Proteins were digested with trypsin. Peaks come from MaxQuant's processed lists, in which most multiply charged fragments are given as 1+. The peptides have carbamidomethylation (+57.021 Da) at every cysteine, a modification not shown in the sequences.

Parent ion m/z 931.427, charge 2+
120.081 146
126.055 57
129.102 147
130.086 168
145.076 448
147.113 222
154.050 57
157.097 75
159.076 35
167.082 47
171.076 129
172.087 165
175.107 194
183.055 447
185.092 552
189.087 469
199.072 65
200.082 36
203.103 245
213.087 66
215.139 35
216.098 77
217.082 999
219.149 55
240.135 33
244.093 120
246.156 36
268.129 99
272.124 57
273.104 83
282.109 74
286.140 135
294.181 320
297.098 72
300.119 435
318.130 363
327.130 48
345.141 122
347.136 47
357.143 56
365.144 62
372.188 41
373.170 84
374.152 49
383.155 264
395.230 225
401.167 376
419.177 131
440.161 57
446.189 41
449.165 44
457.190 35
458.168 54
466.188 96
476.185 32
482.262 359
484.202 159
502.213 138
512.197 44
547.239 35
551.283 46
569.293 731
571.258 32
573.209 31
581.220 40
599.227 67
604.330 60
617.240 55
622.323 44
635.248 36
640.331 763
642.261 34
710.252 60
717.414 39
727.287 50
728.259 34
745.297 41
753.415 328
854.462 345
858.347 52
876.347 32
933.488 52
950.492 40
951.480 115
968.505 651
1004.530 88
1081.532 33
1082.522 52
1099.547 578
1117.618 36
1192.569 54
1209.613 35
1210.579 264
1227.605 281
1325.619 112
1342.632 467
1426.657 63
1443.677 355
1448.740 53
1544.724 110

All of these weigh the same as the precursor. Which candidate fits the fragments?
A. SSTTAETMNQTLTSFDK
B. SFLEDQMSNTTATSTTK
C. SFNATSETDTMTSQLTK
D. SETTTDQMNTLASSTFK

D, that is, SETTTDQMNTLASSTFK.

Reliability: 99%
Matched peaks: 147.113 (y1) | 294.181 (y2) | 395.230 (y3) | 482.262 (y4) | 569.293 (y5) | 640.331 (y6) | 753.415 (y7) | 854.462 (y8) | 968.505 (y9) | 1099.547 (y10) | 1227.605 (y11) | 1342.632 (y12) | 1443.677 (y13) | 1544.724 (y14) | 217.082 (b2) | 318.130 (b3) | 419.177 (b4) | 635.248 (b6) | 129.102 (y1-H2O) | 130.086 (y1-NH3) | 551.283 (y5-H2O) | 622.323 (y6-H2O) | 950.492 (y9-H2O) | 951.480 (y9-NH3) | 1081.532 (y10-H2O) | 1082.522 (y10-NH3) | 1210.579 (y11-NH3) | 1426.657 (y13-NH3) | 199.072 (b2-H2O) | 300.119 (b3-H2O) | 401.167 (b4-H2O) | 502.213 (b5-H2O) | 617.240 (b6-H2O) | 745.297 (b7-H2O) | 876.347 (b8-H2O) | 189.087 (a2) | 159.076 (internal AS) | 175.107 (internal TT-CO) | 185.092 (internal TT-H2O) | 203.103 (internal TT) | 215.139 (internal TL) | 216.098 (internal NT) | 244.093 (internal DQ) | 327.130 (internal TDQ-H2O) | 345.141 (internal TDQ) | 347.136 (internal MNT) | 374.152 (internal QMN) | 446.189 (internal TTDQ) | 120.081 (immonium F)